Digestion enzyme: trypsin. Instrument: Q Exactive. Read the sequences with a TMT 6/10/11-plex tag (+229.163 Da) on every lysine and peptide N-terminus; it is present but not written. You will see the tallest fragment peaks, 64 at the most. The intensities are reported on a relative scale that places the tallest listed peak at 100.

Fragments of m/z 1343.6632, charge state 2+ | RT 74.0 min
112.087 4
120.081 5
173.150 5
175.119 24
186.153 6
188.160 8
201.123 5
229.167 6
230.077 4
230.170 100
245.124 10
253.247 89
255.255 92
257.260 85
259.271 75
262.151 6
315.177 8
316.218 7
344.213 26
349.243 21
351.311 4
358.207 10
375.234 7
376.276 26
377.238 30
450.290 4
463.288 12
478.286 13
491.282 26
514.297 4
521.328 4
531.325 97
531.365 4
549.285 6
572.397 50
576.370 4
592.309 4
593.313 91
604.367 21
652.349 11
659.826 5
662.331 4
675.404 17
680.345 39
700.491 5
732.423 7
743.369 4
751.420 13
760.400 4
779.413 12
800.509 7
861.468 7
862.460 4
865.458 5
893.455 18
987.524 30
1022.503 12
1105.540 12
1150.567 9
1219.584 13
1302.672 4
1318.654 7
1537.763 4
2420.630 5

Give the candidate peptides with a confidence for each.
FTDSVNEQFSSLDLNNDGVLSR (confidence 99%)

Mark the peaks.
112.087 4 immonium R-NH3
120.081 5 immonium F
173.150 5 none
175.119 24 y1
186.153 6 none
188.160 8 none
201.123 5 none
229.167 6 none
230.077 4 none
230.170 100 cleaved tag
245.124 10 y2-NH3
253.247 89 none
255.255 92 none
257.260 85 none
259.271 75 none
262.151 6 y2
315.177 8 none
316.218 7 none
344.213 26 none
349.243 21 a1
351.311 4 none
358.207 10 y3-NH3
375.234 7 y3
376.276 26 none
377.238 30 b1
450.290 4 a2
463.288 12 none
478.286 13 b2
491.282 26 none
514.297 4 y5-NH3
521.328 4 none
531.325 97 y5
531.365 4 none
549.285 6 none
572.397 50 none
576.370 4 none
592.309 4 none
593.313 91 b3
604.367 21 none
652.349 11 a4
659.826 5 none
662.331 4 b4-H2O
675.404 17 none
680.345 39 b4
700.491 5 none
732.423 7 none
743.369 4 y7-NH3
751.420 13 a5
760.400 4 y7
779.413 12 b5
800.509 7 none
861.468 7 none
862.460 4 none
865.458 5 a6
893.455 18 b6
987.524 30 y9
1022.503 12 b7
1105.540 12 none
1150.567 9 b8
1219.584 13 none
1302.672 4 y12
1318.654 7 none
1537.763 4 none
2420.630 5 none